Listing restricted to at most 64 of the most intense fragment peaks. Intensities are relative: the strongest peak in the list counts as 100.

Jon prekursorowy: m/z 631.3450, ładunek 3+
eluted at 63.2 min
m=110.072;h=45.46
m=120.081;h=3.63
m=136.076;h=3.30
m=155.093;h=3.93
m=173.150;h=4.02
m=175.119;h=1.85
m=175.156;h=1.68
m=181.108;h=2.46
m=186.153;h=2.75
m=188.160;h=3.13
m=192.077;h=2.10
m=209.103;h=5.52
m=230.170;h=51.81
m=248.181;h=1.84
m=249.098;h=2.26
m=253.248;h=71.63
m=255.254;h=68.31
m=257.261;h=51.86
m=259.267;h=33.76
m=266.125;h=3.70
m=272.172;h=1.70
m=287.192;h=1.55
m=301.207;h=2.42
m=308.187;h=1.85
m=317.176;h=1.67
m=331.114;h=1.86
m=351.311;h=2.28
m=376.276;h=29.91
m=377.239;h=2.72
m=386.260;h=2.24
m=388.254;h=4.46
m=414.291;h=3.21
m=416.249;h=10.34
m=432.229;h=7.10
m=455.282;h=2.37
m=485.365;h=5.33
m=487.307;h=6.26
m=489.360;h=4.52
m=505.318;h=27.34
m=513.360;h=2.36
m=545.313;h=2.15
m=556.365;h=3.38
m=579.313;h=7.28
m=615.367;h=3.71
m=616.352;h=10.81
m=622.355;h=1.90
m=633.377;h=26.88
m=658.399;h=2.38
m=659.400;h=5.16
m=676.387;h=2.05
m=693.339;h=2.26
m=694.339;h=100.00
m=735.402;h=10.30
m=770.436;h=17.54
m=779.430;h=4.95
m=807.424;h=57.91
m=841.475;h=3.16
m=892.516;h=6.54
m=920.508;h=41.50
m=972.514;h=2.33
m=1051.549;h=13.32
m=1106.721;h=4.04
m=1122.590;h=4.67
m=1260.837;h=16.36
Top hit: [+229.1629]-WYDLLMAHQEK[+229.1629]
Estimated confidence: firm
Mods: a TMT 6/10/11-plex tag on the N-terminus and a TMT 6/10/11-plex tag on K11
Calculated monoisotopic mass: 1891.0068 Da
Source protein: Succinate-semialdehyde dehydrogenase (KIW84_010327, A0A9D4YJN2)
Protein positions: 168-178
Taxon: Pisum sativum
Order taken from the database: none
What each peak is:
m=110.072;h=45.46 immonium H
m=120.081;h=3.63 unassigned
m=136.076;h=3.30 immonium Y
m=155.093;h=3.93 unassigned
m=173.150;h=4.02 unassigned
m=175.119;h=1.85 unassigned
m=175.156;h=1.68 unassigned
m=181.108;h=2.46 int. AH-CO
m=186.153;h=2.75 unassigned
m=188.160;h=3.13 unassigned
m=192.077;h=2.10 unassigned
m=209.103;h=5.52 int. AH
m=230.170;h=51.81 whole tag
m=248.181;h=1.84 unassigned
m=249.098;h=2.26 unassigned
m=253.248;h=71.63 unassigned
m=255.254;h=68.31 unassigned
m=257.261;h=51.86 unassigned
m=259.267;h=33.76 unassigned
m=266.125;h=3.70 int. HQ
m=272.172;h=1.70 unassigned
m=287.192;h=1.55 unassigned
m=301.207;h=2.42 unassigned
m=308.187;h=1.85 y3-H2O++
m=317.176;h=1.67 unassigned
m=331.114;h=1.86 unassigned
m=351.311;h=2.28 unassigned
m=376.276;h=29.91 y1
m=377.239;h=2.72 unassigned
m=386.260;h=2.24 unassigned
m=388.254;h=4.46 a1
m=414.291;h=3.21 unassigned
m=416.249;h=10.34 b1
m=432.229;h=7.10 unassigned
m=455.282;h=2.37 unassigned
m=485.365;h=5.33 unassigned
m=487.307;h=6.26 y2-H2O
m=489.360;h=4.52 unassigned
m=505.318;h=27.34 y2
m=513.360;h=2.36 unassigned
m=545.313;h=2.15 unassigned
m=556.365;h=3.38 unassigned
m=579.313;h=7.28 b2
m=615.367;h=3.71 y3-H2O
m=616.352;h=10.81 y3-NH3
m=622.355;h=1.90 unassigned
m=633.377;h=26.88 y3
m=658.399;h=2.38 unassigned
m=659.400;h=5.16 unassigned
m=676.387;h=2.05 unassigned
m=693.339;h=2.26 unassigned
m=694.339;h=100.00 b3
m=735.402;h=10.30 unassigned
m=770.436;h=17.54 y4
m=779.430;h=4.95 a4
m=807.424;h=57.91 b4
m=841.475;h=3.16 y5
m=892.516;h=6.54 a5
m=920.508;h=41.50 b5
m=972.514;h=2.33 y6
m=1051.549;h=13.32 b6
m=1106.721;h=4.04 unassigned
m=1122.590;h=4.67 b7
m=1260.837;h=16.36 unassigned

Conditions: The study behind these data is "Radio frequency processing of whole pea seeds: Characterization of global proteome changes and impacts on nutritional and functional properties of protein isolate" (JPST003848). The analysed material came from Lathyrus oleraceus subsp. oleraceus. Sample conditions: material: seed protein isolate. The protease here was trypsin. Data acquired on Q Exactive.